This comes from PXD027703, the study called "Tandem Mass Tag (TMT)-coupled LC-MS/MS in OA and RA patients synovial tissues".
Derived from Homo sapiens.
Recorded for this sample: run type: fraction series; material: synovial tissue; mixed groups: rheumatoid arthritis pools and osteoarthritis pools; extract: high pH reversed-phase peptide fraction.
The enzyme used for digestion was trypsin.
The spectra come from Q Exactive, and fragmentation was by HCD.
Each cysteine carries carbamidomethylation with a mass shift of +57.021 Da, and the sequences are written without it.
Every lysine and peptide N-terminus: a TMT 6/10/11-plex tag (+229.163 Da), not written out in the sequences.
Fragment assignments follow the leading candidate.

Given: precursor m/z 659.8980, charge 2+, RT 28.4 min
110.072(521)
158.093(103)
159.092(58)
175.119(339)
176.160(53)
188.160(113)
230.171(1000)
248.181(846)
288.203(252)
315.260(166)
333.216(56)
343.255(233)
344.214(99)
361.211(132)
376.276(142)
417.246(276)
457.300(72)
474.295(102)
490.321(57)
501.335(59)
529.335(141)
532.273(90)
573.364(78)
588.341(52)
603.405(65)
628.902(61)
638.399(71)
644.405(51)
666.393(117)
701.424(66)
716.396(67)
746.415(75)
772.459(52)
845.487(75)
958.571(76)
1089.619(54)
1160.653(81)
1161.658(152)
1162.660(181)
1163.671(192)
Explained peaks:
- y1-NH3, 158.09
- y1, 175.12
- tag ion, 230.17
- a1, 333.22
- b1, 361.21
- b2, 474.30
- b3, 573.36
- b4, 644.41
- b5, 701.42
- y8, 746.42
- b6, 772.46
- y9, 845.49
- y10, 958.57
First choice: MLVAGATSIAR (confidence 90%)
Modified residues: only the fixed ones; Calculated mass: 1317.7641 Da; Precursor error: +13.1 ppm; Taxon: Homo sapiens; Observed mass: 1317.781 Da; Peptide ends: one end was not made by the enzyme; Residues the ladder does not order: T7-A10